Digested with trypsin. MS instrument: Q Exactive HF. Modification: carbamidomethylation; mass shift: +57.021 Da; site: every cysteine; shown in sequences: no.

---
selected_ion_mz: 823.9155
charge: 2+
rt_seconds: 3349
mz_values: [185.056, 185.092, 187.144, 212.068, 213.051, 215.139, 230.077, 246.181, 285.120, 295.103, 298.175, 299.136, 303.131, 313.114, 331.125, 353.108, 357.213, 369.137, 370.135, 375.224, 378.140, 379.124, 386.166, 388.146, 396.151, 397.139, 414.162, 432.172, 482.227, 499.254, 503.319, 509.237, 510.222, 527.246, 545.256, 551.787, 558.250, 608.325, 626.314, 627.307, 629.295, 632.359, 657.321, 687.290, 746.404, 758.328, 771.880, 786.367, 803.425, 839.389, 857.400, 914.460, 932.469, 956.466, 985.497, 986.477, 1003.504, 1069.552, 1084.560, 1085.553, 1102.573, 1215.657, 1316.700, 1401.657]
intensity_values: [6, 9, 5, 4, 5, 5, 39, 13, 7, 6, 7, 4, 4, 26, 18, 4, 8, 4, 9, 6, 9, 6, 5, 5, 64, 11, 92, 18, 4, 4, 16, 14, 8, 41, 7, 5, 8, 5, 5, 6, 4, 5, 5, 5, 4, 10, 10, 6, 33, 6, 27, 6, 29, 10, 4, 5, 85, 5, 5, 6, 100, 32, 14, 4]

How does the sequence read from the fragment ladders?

Precursor m/z = 823.9155, charge = 2+, neutral mass = 1645.816 Da.

From a start of water plus a proton (19.018), the y ions read from the C-terminal end:
y2 246.181: +227.163 = maybe K + V; order not shown
y3 375.224: +129.043 = E
y4 503.319: +128.095 = K
y5 632.359: +129.040 = E
y6 746.404: +114.045 = N
y7 803.425: +57.021 = G
y8 932.469: +129.044 = E
y9 1003.504: +71.035 = A
y10 1102.573: +99.069 = V
y11 1215.657: +113.084 = L/I
y12 1316.700: +101.043 = T
Taking the last y ion from MH+ leaves 330.12 = an unassigned stretch

From a start of one proton (1.007), the b ions read from the N-terminal end:
b2 230.077: +229.070 = maybe D + N; order not shown
b3 331.125: +101.048 = T
b4 432.172: +101.047 = T
b5 545.256: +113.084 = L/I
b ion 1401.657: +856.401 = an unassigned stretch
Going from the last b ion to the whole peptide (MH+ minus water): 227.16 = maybe A + R, or K + V; order not shown

Reading, N- to C-terminus: (229.070 Da)TTLVAEGNEKE(227.163 Da) (unresolved stretches are given as masses). Any L could be I.

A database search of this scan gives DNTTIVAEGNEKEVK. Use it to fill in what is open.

229.070: DN, 229.070 by calculation
227.163: VK, 227.163 by calculation
The peptide's calculated mass is 1645.816 Da.

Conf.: very strong, 99%
Fragment assignments: {"internal TI-CO": 187.144, "b2-H2O+": 212.068, "b2-NH3+": 213.051, "internal TI": 215.139, "b2+": 230.077, "y2+": 246.181, "a3+": 303.131, "b3-H2O+": 313.114, "b3+": 331.125, "y3-H2O+": 357.213, "y3+": 375.224, "b4-H2O+": 414.162, "b4+": 432.172, "y4+": 503.319, "b5-H2O+": 527.246, "b5+": 545.256, "y10++": 551.787, "b6-H2O+": 626.314, "y5+": 632.359, "y6+": 746.404, "y7+": 803.425, "y8-H2O+": 914.460, "y8+": 932.469, "y9-H2O+": 985.497, "y9-NH3+": 986.477, "y9+": 1003.504, "y10-H2O+": 1084.560, "y10-NH3+": 1085.553, "y10+": 1102.573, "y11+": 1215.657, "y12+": 1316.700, "b13+": 1401.657}